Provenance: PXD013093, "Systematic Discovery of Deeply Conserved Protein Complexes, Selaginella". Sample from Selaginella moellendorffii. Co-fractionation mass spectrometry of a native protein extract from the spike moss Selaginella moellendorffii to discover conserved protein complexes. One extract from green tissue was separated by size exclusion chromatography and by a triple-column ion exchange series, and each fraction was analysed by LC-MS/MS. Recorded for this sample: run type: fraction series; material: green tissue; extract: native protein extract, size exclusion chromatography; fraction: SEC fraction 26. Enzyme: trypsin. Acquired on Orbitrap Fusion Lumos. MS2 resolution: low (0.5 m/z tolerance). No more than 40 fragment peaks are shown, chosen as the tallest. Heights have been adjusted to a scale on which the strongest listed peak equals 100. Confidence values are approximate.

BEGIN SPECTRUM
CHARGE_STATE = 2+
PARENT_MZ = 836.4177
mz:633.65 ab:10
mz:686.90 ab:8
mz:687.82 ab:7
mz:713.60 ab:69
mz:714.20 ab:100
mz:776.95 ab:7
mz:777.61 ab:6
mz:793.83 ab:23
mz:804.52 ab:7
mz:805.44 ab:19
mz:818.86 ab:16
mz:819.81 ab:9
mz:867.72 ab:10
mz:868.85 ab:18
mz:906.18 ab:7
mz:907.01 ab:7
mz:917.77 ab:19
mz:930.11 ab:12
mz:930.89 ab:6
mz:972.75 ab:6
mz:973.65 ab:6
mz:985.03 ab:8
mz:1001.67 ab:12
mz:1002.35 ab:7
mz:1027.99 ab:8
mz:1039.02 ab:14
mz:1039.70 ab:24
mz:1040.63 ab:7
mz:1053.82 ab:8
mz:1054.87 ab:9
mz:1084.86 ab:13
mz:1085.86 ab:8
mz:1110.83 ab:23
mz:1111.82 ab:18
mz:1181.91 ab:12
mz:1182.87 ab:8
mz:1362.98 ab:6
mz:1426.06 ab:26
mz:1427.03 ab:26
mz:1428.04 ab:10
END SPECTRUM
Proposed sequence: M[Oxidation]VPFAGWSM[Oxidation]PLLYK [near certain]
Mods: oxidation on M1 and oxidation on M9; Molecular formula: C80H118N16O19S2; Calculated monoisotopic mass: 1670.8201 Da; Precursor error: +0.5 ppm; Matched intensity: 44%; Measured neutral mass: 1670.821 Da; Stretches of unproven order: M1-V2, P3-F4, S8-M9, P10-L12, Y13-K14
Assigned peaks: y5 = 633.65; y7 = 867.72; y8 = 1053.82; y9 = 1110.83; y10 = 1181.91; y12 = 1426.06; y12(2+) = 713.60; b7 = 805.44; b9 = 1039.70; b12 = 1362.98; a7 = 777.61; b9 isotope = 1040.63; y9 isotope = 1111.82; y10 isotope = 1182.87; y12 isotope = 1427.03